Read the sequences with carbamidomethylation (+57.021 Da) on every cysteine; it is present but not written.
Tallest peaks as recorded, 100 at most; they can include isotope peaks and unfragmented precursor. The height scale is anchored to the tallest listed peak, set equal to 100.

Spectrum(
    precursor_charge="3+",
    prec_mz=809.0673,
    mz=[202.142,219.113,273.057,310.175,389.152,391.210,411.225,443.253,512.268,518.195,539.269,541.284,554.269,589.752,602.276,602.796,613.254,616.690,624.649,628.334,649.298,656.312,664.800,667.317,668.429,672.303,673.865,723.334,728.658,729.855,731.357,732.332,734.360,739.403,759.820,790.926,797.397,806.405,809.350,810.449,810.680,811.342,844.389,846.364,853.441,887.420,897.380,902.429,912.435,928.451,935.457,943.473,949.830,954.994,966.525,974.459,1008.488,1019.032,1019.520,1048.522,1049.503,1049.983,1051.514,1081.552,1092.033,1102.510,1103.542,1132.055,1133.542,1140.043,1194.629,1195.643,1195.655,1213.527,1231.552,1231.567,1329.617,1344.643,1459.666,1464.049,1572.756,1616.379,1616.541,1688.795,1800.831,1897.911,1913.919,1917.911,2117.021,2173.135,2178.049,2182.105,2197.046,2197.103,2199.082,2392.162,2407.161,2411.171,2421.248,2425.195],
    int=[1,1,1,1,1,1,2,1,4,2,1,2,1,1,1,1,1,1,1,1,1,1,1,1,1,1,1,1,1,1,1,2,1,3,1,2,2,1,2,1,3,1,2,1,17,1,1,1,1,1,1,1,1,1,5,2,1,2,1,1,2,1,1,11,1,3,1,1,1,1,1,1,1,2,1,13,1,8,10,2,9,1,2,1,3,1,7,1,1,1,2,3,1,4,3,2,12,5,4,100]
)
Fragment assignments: 310.175 -> y2 +YK, 411.225 -> y3 +T, 512.268 -> y4 +T, 739.403 -> y6 +NI, 853.441 -> y7 +N, 966.525 -> y8 +I, 1081.552 -> y9 +D, 541.284 -> y9^2, 1194.629 -> y10 +L, 1019.032 -> y16^2, 2197.103 -> y17 +C, 389.152 -> b3 +DLC, 518.195 -> b4 +E, 732.332 -> b5 +K[hydroxyisobutyryl], 846.364 -> b6 +N, 974.459 -> b7 +K, 1102.510 -> b8 +Q, 1231.567 -> b9 +E, 1344.643 -> b10 +L, 1459.666 -> b11 +D, 1572.756 -> b12 +I, 1800.831 -> b14 +NN, 1913.919 -> b15 +I, 1140.043 -> b18^2 +TTY, 1213.527 -> b9-H2O, 1049.503 -> b17-H2O^2, 1049.983 -> b17-NH3^2, 2425.195 -> prec
Proposed peptide: DLCEK[hydroxyisobutyryl]NKQELDINNITTYK
Probability: 80%
Lower-ranked matches: DLCEKNK[hydroxyisobutyryl]QELDINNITTYK [10%]
Positional isomers that this scan does not fully resolve.
Measured neutral mass: 2424.180 Da

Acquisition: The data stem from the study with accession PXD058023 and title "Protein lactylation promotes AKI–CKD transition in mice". The material is from Mus musculus. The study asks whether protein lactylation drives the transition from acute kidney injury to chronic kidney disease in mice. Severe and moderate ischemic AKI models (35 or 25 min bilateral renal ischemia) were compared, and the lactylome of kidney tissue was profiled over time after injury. The sample: material: kidney. The digesting enzyme was trypsin. Source instrument: timsTOF Pro. The software merged each recognised isotope cluster into one peak at charge 1.